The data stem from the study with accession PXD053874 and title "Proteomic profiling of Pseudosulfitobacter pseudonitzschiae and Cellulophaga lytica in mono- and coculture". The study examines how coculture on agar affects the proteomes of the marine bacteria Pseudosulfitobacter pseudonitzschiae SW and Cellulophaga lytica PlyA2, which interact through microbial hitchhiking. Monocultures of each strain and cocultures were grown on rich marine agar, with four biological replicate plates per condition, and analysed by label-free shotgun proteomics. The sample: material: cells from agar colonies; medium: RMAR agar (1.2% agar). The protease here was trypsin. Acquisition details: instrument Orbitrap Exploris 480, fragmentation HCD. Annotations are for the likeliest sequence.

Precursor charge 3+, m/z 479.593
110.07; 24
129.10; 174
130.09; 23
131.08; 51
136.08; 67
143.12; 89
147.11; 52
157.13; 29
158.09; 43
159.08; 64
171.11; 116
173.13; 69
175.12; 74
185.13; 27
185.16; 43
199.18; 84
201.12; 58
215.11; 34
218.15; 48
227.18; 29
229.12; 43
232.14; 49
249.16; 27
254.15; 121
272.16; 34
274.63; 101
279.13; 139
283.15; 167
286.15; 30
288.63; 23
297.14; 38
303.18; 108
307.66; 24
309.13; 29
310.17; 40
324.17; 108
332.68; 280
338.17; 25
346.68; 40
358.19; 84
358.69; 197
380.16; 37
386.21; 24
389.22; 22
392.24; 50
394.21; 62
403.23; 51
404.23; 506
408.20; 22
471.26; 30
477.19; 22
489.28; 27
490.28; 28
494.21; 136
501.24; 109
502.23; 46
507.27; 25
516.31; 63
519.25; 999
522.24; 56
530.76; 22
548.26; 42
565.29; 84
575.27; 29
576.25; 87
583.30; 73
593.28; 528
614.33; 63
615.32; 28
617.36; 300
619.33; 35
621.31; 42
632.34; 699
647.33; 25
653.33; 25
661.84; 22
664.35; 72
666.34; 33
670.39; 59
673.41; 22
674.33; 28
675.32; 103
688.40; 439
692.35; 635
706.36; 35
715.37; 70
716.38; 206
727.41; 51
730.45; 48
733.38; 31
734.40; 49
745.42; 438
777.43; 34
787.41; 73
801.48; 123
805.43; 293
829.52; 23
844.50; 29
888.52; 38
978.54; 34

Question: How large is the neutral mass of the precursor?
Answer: 1435.757 Da [(m/z − 1.00728) × 3].

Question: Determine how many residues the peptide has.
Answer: 14 residues long.

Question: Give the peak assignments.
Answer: 175.12 = y1+ +R | 232.14 = y2+ +G | 303.18 = y3+ +A | 404.23 = y4+ +T | 519.25 = y5+ +D | 632.34 = y6+ +I | 745.42 = y7+ +I | 494.21 = b5+ | 593.28 = b6+ +V | 297.14 = b6++ | 692.35 = b7+ +V | 346.68 = b7++ | 805.43 = b8+ +I | 286.15 = y3-NH3+ | 386.21 = y4-H2O+ | 501.24 = y5-H2O+ | 614.33 = y6-H2O+ | 307.66 = y6-H2O++ | 727.41 = y7-H2O+ | 477.19 = b5-NH3+ | 575.27 = b6-H2O+ | 576.25 = b6-NH3+ | 288.63 = b6-NH3++ | 674.33 = b7-H2O+ | 675.32 = b7-NH3+ | 338.17 = b7-NH3++ | 787.41 = b8-H2O+ | 394.21 = b8-H2O++ | 158.09 = a2+ | 215.11 = a3+ | 565.29 = a6+ | 664.35 = a7+ | 777.43 = a8+ | 199.18 = int. II-CO | 201.12 = int. ID-CO | 227.18 = int. II | 229.12 = int. ID | 309.13 = int. NGH | 408.20 = int. GHNV | 110.07 = immonium H

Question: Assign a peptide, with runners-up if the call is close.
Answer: ANGHNVVIIDTAGR
Posterior probability: 0.99
Another precursor seems to contribute: ASLATLNAAK, 2+, precursor 480.28. Ions: 147.11 = y1+ | 159.08 = b2+ | 218.15 = y2+ | 272.16 = b3+ | 403.23 = y4+ | 516.31 = y5+ | 617.36 = y6+ | 688.40 = y7+ | 801.48 = y8+ | 888.52 = y9+